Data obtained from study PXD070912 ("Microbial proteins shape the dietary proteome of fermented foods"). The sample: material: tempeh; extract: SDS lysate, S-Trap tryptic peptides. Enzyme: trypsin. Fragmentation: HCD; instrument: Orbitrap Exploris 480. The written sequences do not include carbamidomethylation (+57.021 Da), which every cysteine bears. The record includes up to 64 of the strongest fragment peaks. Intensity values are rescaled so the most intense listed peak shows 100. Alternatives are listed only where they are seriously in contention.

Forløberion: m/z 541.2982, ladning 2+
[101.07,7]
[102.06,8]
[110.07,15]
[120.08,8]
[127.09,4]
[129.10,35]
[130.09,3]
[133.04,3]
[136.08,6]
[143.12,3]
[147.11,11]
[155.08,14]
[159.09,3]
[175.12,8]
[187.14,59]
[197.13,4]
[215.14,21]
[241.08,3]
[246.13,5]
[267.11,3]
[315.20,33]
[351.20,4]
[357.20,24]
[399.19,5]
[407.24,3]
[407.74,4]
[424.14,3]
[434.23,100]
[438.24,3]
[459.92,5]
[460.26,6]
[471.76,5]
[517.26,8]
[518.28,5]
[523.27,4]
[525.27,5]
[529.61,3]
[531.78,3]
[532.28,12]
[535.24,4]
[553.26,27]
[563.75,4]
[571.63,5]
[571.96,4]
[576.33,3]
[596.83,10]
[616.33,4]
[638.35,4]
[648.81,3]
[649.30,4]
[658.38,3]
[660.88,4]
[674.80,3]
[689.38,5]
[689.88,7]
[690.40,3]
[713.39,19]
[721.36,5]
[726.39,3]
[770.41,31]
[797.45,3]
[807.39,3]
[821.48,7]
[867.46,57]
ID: TLPGPVSDPAK [0.99]
Modifications: none
Molecular formula: C48H80N12O16
Calculated monoisotopic mass: 1080.5815 Da
Intensity explained: 68%
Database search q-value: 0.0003
Neutral mass: 1080.582 Da
Peak assignments: int PG-28 at 127.09, y1-18 at 129.10, y1-17 at 130.09, y1 at 147.11, int PG at 155.08, a2 at 187.14, b2-18 at 197.13, b2 at 215.14, y3 at 315.20, b4-18 at 351.20, y7^2 at 357.20, int PVSD at 399.19, y9^2 at 434.23, y5 at 517.26, int PGPVSD at 553.26, y6 at 616.33, y7 at 713.39, y8 at 770.41, y9 at 867.46